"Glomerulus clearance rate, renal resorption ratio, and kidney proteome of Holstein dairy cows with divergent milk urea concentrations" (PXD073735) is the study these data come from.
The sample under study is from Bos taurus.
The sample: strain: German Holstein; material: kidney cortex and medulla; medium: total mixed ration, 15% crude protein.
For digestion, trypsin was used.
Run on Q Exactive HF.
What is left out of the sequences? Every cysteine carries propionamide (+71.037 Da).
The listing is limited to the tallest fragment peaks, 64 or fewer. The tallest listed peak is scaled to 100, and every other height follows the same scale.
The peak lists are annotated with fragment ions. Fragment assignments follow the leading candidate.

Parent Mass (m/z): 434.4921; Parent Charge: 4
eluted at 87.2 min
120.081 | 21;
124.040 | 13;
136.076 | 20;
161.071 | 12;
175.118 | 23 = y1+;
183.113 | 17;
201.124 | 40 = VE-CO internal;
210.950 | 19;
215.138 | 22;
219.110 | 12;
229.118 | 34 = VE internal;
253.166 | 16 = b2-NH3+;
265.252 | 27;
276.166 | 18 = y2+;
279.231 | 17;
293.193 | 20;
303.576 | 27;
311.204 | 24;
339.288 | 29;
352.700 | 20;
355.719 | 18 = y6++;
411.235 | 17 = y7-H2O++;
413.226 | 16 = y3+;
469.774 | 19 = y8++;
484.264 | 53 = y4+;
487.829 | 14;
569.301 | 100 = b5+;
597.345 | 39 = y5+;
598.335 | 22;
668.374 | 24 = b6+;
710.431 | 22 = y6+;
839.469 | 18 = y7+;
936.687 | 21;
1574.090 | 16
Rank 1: LRPSDVEVELLAHTR (secure, 99%)
PTMs: none; Theoretical neutral mass: 1733.9424 Da; Precursor mass error: -1.8 ppm; Intensity explained: 55%; Bonds covered: 10 of 14; Specificity: one end was not made by the enzyme; Stretches of unproven order: L1-D5